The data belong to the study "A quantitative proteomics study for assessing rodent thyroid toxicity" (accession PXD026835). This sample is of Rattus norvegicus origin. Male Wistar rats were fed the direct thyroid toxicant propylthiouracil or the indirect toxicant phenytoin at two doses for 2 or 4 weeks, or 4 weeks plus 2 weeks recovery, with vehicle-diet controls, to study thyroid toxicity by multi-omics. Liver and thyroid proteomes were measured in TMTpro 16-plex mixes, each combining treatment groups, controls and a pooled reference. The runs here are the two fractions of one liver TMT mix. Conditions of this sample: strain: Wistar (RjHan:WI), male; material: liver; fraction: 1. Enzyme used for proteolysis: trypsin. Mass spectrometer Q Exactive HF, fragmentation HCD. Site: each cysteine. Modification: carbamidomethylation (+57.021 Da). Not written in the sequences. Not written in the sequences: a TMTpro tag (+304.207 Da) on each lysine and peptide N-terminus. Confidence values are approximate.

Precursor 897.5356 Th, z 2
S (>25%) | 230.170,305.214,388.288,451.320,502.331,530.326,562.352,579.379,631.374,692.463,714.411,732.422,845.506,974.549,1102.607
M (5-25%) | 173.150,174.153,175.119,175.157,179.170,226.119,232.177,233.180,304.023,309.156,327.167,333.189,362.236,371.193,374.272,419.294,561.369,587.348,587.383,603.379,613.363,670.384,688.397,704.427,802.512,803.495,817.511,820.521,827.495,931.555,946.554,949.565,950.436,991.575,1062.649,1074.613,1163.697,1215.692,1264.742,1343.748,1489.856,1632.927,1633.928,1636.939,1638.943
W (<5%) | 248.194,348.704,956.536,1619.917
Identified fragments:
m/z 451.320: y1 +K
m/z 579.379: y2 +Q
m/z 692.463: y3 +L
m/z 820.521: y4 +Q
m/z 949.565: y5 +E
m/z 1062.649: y6 +L
m/z 1163.697: y7 +T
m/z 1264.742: y8 +T
m/z 530.326: b2 +PQ
m/z 631.374: b3 +T
m/z 732.422: b4 +T
m/z 845.506: b5 +L
m/z 974.549: b6 +E
m/z 1102.607: b7 +Q
m/z 1215.692: b8 +L
m/z 1343.748: b9 +Q
m/z 561.369: y2-H2O
m/z 562.352: y2-NH3
m/z 802.512: y4-H2O
m/z 803.495: y4-NH3
m/z 931.555: y5-H2O
m/z 688.397: y9-NH3++
m/z 613.363: b3-H2O
m/z 714.411: b4-H2O
m/z 827.495: b5-H2O
m/z 956.536: b6-H2O
m/z 374.272: a1
m/z 502.331: a2
m/z 603.379: a3
m/z 704.427: a4
m/z 817.511: a5
m/z 946.554: a6
m/z 1074.613: a7
m/z 371.193: internal LEQ
m/z 305.214: intact tag
Likeliest peptide: PQTTLEQLQK (secure)
Mods: only the fixed ones
Calculated monoisotopic mass: 1793.0544 Da
Mass error: +1.3 ppm
Matched intensity: 73%
Protein match: Acetyl-CoA acyltransferase 2 (Acaa2, A0A0G2K642)
Precursor neutral mass: 1793.057 Da
Residues whose order the peaks leave open: P1-Q2